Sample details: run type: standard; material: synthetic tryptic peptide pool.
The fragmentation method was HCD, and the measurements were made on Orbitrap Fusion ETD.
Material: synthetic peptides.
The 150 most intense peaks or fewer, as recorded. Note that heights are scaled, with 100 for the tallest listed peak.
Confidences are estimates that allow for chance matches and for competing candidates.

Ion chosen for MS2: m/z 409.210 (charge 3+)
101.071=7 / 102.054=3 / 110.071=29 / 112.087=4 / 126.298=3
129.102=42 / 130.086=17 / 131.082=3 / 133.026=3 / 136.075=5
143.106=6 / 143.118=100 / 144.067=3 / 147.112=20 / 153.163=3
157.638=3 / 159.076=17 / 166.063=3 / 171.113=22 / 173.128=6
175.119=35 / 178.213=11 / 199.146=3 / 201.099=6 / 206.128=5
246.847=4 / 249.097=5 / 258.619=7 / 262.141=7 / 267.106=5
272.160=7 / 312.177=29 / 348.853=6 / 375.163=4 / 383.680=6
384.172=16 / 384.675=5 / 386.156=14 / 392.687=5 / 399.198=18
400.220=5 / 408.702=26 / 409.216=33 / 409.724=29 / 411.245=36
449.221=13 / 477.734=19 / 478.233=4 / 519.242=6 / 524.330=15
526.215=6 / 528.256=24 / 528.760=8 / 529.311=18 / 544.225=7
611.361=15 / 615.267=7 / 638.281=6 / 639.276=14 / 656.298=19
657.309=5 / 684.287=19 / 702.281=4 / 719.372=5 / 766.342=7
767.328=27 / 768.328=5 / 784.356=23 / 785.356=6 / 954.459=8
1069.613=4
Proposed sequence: AVTGLQQEHDK
Est. probability: 0.99
Modified residues: none | Formula: C51H84N16O19 | Backbone bonds with an ion: 8 of 10 | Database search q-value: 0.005 | Precursor neutral mass: 1224.608 Da | Residues whose order the peaks leave open: A1-V2, Q7-E8
Ions assigned:
  101.071 immonium Q
  102.054 immonium E
  110.071 immonium H
  129.102 y1-H2O
  130.086 y1-NH3
  131.082 internal TG-CO
  143.118 a2
  147.112 y1
  159.076 internal TG
  171.113 b2
  249.097 internal EH-H2O
  262.141 y2
  267.106 internal EH
  272.160 b3
  383.680 y6-H2O^2+
  384.172 y6-NH3^2+
  384.675 y6-NH3^2+ M+1
  392.687 y6^2+
  399.198 y3
  400.220 internal TGLQ
  449.221 y7^2+
  477.734 y8^2+
  478.233 y8^2+ M+1
  528.256 y9^2+
  528.760 y9^2+ M+1
  638.281 y5-H2O
  639.276 y5-NH3
  656.298 y5
  766.342 y6-H2O
  767.328 y6-NH3
  768.328 y6-NH3 M+1
  784.356 y6
  785.356 y6 M+1
  954.459 y8